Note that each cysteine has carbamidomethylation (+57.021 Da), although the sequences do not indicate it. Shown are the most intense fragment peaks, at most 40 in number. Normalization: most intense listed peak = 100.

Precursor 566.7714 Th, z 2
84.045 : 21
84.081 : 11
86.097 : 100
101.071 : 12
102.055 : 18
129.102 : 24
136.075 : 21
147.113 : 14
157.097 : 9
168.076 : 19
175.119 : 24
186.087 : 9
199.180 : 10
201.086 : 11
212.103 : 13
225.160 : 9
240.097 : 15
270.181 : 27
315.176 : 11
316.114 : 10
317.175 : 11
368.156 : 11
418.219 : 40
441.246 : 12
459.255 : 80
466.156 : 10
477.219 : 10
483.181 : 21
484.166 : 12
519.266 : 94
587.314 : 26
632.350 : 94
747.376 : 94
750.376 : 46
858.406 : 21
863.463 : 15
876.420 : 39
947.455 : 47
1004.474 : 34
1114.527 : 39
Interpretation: QGAEDITGWR, probability 99%
PTMs: none | Theoretical neutral mass: 1131.5309 Da | Mass error: -2.3 ppm | Explained intensity: 65% | Backbone bonds with an ion: 8 of 9 | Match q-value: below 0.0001 | Neutral mass: 1131.528 Da | Order taken from the database: G8-W9
Peaks accounted for:
175.119,y1+ +R
418.219,y3+ +GW
519.266,y4+ +T
632.350,y5+ +I
747.376,y6+ +D
876.420,y7+ +E
947.455,y8+ +A
1004.474,y9+ +G
186.087,b2+ +QG
858.406,y7-H2O+
168.076,b2-H2O+
240.097,b3-NH3+
368.156,b4-H2O+
483.181,b5-H2O+
484.166,b5-NH3+
101.071,a1+
201.086,int. AE
316.114,int. AED
84.045,immonium E-H2O
86.097,immonium L/I
102.055,immonium E

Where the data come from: The biological material was derived from Schistosoma mansoni. The sample: material: esophageal fragment of adult worm; time: adult, 45 days after mouse infection. Peptides were produced with trypsin as the protease. Instrument used: Q Exactive HF.